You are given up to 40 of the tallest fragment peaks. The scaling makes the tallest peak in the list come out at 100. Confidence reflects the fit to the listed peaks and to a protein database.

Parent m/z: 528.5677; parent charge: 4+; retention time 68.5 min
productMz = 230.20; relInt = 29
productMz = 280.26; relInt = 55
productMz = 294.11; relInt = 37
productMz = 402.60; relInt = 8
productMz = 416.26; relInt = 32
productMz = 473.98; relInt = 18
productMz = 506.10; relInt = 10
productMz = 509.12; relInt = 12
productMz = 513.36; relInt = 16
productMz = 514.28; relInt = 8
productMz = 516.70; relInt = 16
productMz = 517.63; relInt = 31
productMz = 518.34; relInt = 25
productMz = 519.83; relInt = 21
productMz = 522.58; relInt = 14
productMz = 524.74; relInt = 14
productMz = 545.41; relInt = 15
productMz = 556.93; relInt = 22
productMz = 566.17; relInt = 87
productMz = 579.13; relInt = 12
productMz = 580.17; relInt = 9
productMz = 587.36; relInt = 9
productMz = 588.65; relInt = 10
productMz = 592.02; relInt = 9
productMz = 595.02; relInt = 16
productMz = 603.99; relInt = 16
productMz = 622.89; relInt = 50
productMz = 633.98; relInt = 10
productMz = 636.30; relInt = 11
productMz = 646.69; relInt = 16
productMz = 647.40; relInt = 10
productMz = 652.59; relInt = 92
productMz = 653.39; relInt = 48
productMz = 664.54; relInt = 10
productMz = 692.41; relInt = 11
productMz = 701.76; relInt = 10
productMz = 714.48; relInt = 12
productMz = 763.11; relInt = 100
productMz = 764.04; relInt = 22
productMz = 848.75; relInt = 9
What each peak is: 763.11 (y14^2+); 566.17 (b11^3+); 622.89 (b13^3+); 294.11 (b1^2+); 416.26 (y4); 646.69 (b14^3+); 545.41 (y5); 714.48 (y13^2+); 509.12 (y14^3+); 692.41 (y6); 587.36 (b1); 848.75 (b11^2+)
Suggested sequence: [+229.1629]-K[+229.1629]PPNRPGITFEIGAR
Conf.: strong, 95%
PTMs: a TMT 6/10/11-plex tag on the N-terminus and a TMT 6/10/11-plex tag on K1
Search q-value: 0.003
Precursor neutral mass: 2110.242 Da
Order not shown by the fragments: P3-T9, I12-G13

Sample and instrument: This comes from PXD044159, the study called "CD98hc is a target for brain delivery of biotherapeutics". The biological material was derived from Homo sapiens. Proteins were digested with trypsin. Data were collected with CID fragmentation on Orbitrap Fusion. Low-resolution MS/MS; allow 0.5 m/z on fragment masses.